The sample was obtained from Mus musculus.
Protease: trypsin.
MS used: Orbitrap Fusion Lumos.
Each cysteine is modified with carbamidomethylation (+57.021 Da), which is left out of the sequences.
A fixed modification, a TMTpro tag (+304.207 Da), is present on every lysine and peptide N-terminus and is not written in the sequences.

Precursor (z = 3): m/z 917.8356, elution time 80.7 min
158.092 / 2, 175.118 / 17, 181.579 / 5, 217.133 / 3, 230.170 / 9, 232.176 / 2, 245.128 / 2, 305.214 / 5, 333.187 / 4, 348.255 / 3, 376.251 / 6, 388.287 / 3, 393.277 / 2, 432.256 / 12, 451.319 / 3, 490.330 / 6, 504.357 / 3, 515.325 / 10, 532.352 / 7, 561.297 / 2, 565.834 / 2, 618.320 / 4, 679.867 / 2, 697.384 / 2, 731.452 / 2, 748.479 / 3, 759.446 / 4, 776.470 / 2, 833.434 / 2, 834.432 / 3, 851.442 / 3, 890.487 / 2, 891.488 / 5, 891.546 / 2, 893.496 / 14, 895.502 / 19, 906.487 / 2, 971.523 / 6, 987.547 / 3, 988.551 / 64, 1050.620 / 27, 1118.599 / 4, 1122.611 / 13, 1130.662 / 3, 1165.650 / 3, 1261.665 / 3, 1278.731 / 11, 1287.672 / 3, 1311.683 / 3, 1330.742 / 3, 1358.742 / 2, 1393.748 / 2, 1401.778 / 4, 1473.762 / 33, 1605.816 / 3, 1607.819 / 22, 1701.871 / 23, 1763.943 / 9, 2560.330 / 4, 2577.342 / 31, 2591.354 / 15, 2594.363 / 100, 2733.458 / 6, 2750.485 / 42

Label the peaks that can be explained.
175.118 = y1 +R, 333.187 = y3 +SA, 432.256 = y4 +V, 561.297 = y5 +E, 618.320 = y6 +G, 1050.620 = y7 +K, 1165.650 = y8 +D, 1278.731 = y9 +I, 1393.748 = y10 +D, 697.384 = y10++, 1763.943 = y14, 376.251 = b1 +A, 532.352 = b2 +R, 776.470 = b4 +PF, 988.551 = b6 +PD, 1358.742 = b10, 679.867 = b10++, 1473.762 = b11 +D, 1701.871 = b13 +ID, 851.442 = b13++, 158.092 = y1-NH3, 515.325 = b2-NH3, 759.446 = b4-NH3, 971.523 = b6-NH3, 2560.330 = b19-NH3, 348.255 = a1, 504.357 = a2, 748.479 = a4, 1330.742 = a10, 217.133 = internal PF-CO, 245.128 = internal PF, 490.330 = internal KG, 305.214 = intact tag

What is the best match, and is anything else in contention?
* ARPFPDGLAEDIDKGEVSAR | secure

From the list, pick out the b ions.
b1, b2, b4, b6, b10, b11 and b13.